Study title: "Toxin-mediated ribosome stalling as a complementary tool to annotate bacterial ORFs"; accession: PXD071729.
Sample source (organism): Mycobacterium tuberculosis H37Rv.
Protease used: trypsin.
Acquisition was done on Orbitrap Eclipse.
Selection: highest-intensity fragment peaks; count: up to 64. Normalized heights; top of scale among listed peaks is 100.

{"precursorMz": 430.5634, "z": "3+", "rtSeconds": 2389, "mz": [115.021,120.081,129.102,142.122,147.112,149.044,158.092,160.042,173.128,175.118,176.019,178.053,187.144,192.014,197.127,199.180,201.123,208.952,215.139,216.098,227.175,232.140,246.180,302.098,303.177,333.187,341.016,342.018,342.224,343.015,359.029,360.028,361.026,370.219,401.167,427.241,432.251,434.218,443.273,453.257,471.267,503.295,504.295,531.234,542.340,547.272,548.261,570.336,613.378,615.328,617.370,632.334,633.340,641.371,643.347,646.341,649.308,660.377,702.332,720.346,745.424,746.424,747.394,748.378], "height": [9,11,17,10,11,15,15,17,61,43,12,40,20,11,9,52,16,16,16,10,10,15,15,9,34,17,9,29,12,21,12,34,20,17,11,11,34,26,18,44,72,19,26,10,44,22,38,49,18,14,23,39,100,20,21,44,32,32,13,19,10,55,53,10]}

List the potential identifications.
{"RGGVTVATNMAGR": "99%"}

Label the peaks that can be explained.
b5	471.267
b6	570.336
a6	542.340
b5-18	453.257
y1	175.118
y5	548.261
y3	303.177
y6	649.308
y4	434.218
b7	641.371
y7	720.346
a7	613.378
a5	443.273
b4	370.219
y2	232.140
y1-17	158.092
y7-18	702.332
a4	342.224
y5-17	531.234

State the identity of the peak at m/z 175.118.
The ion y1 accounts for m/z 175.118: the last residue (R), charge 1+.

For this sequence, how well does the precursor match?
The calculated m/z equals 430.5629; accordingly, the error equals +1.1 ppm.

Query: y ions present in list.
y1, y2, y3, y4, y5, y6 and y7.

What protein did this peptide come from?
Protein translocase subunit SecA 1 (secA1, P9WGP5), residues 478 to 490.